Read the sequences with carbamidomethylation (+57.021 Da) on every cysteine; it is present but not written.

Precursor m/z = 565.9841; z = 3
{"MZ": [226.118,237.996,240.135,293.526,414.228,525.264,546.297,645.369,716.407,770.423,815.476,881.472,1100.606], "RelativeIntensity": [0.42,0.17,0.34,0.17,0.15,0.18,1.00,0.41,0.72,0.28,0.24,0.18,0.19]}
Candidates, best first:
1. EKPQIGEVVAVGEGKR	fairly high, 90%
PTMs: none
Chemical formula: C73H126N22O24
Monoisotopic mass: 1694.9315 Da
Error: -0.6 ppm
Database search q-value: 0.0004
Measured neutral mass: 1694.930 Da
Residues whose order the peaks leave open: E1-I5, G6-V8, G12-R16
Explained peaks: 226.118 -> int. PQ, 240.135 -> b2-H2O, 525.264 -> int. PQIGE, 546.297 -> y5, 645.369 -> y6, 716.407 -> y7, 815.476 -> y8, 881.472 -> b8, 1100.606 -> y11

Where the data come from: Species in the dataset: Synechococcus sp. and Picosynechococcus sp. PCC 7002. Experimental condition: strain: PCC 7002; material: cells; medium: A+ medium, 37 °C, continuous light; treatment: biotin-phenol 2.5 mM 30 min then H2O2 10 mM 1 min (APEX2 labelling); extract: streptavidin enrichment of biotinylated proteins, on-bead trypsin digest. Protein cleavage by trypsin. Analysis was carried out on Q Exactive HF-X. Fragment m/z values are singly charged equivalents where a charge could be assigned, and as recorded otherwise.